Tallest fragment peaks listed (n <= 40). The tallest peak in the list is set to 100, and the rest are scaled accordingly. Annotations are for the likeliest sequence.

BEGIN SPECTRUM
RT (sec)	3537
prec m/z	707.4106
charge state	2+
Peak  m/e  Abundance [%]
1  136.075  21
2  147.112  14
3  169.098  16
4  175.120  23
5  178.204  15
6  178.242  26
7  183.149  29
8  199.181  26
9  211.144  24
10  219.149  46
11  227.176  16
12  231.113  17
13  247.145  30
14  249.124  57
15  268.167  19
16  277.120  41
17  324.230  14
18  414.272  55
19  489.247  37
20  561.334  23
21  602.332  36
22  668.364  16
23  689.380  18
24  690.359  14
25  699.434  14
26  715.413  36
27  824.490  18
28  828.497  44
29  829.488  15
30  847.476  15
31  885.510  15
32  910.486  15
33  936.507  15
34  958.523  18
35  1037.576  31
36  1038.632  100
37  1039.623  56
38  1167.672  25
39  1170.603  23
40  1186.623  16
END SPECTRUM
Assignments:
m/z 175.120: y1
m/z 489.247: y4
m/z 602.332: y5
m/z 715.413: y6
m/z 828.497: y7
m/z 1038.632: y9
m/z 1167.672: y10
m/z 247.145: b2
m/z 219.149: a2
m/z 324.230: int. PLL
Best match: VFEPLLLLGQER
Reliability: firm, 99%
Close rivals: n/a
Modifications: none
Calculated monoisotopic mass: 1412.8028 Da
Share of listed intensity explained: 36%
Bond coverage: 7 of 11
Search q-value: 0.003
Source protein: Uncharacterized protein (I4F81_001911, A0ACC3BNL3)
Location: 49-60
Measured neutral mass: 1412.807 Da
Order not shown by the fragments: V1-F2, P4-L5, G9-E11

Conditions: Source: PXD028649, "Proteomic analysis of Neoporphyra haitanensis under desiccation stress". Species of origin: Pyropia haitanensis. The study asks how the intertidal red alga Neoporphyra haitanensis responds at the protein level to desiccation and rehydration cycling. Thalli were air-dried to set relative water contents and then rehydrated. These runs compare fully hydrated thalli with thalli dried to 5% relative water content, using label-free proteomics. Recorded for this sample: material: thalli; treatment: hydrated (control). The peptides come from proteins digested with trypsin. Fragmentation by HCD; spectra measured on Orbitrap Fusion Lumos.